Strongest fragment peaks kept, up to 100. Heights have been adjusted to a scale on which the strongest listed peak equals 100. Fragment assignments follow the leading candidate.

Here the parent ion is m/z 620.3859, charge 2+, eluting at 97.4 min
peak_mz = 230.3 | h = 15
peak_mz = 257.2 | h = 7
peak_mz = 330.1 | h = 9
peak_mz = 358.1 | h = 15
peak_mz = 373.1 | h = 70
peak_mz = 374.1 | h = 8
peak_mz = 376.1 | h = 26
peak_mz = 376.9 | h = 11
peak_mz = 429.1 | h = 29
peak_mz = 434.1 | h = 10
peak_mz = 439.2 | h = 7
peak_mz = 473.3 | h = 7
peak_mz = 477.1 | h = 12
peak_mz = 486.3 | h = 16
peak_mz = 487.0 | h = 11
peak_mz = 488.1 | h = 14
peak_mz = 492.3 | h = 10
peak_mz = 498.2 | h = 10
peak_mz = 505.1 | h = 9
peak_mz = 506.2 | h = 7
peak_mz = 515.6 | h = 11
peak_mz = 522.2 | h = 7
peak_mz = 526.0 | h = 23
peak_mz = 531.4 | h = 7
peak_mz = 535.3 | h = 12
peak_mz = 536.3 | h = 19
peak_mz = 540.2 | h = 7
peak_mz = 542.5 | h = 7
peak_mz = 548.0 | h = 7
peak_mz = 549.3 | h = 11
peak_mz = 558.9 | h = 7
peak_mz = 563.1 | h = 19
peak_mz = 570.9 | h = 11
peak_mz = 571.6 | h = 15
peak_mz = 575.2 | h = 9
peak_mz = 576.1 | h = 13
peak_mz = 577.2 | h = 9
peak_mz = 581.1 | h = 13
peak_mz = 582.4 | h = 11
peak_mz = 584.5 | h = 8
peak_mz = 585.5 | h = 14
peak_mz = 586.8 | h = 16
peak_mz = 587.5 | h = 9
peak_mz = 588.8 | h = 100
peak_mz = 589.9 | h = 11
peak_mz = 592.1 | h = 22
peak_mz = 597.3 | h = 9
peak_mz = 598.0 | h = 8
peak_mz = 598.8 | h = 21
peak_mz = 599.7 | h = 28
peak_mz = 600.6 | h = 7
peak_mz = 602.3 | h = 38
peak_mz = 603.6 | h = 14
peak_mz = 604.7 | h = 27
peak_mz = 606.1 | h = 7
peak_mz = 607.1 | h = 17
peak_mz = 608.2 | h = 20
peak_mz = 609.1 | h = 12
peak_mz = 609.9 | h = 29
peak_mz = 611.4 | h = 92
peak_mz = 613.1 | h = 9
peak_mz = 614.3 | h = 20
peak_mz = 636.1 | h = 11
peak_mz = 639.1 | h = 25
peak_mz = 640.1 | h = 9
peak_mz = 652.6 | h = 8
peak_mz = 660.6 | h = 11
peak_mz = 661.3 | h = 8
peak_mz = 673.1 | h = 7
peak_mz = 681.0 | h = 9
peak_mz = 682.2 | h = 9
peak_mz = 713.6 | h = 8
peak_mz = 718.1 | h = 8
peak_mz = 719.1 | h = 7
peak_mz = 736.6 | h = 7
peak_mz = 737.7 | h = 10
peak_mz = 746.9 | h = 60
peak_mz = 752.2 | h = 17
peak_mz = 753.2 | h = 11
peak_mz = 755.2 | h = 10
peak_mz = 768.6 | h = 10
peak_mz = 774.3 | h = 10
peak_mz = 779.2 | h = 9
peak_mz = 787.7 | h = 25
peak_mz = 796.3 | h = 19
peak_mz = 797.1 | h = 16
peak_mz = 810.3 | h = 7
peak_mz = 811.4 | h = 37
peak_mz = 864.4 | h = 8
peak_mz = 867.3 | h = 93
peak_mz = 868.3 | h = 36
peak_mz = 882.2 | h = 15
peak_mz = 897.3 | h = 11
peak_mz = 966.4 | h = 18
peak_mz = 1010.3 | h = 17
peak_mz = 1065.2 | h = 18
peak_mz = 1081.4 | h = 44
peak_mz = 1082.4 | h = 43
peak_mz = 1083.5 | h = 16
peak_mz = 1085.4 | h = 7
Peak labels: 867.3: b7; 611.4: precursor-H2O 2+; 373.1: y3; 811.4: y7; 868.3: b7 M+1; 429.1: b3; 526.0: b4; 966.4: b8; 752.2: b6; 882.2: y8; 358.1: b2; 488.1: y4; 498.2: a4; 330.1: a2; 374.1: y3 M+1
Best candidate: (tmt)-GAAPIIDVVR [very strong, 99%]
PTMs: a TMT 6/10/11-plex tag on the N-terminus; Calculated mass: 1238.7550 Da; Error: +1.8 ppm; Intensity explained: 28%; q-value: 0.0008; Source protein: Large ribosomal subunit protein uL15 (RPL27A, P46776); Protein positions: 96-105; Protein's organism: Homo sapiens; Precursor neutral mass: 1238.757 Da; Specificity: one end was not made by the enzyme

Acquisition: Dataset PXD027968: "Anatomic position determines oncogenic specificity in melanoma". Sample species: Homo sapiens. Sample conditions: strain: WM3918; material: melanoma cells; genotype: CRKL overexpression; extract: anti-V5 immunoprecipitation; multiplexed groups: V5-tagged CRKL bait (6 replicates) and untagged CRKL control (5 replicates). Digestion enzyme: trypsin. Data were collected with CID fragmentation on Orbitrap Fusion Lumos. MS2 resolution: low (0.5 m/z tolerance).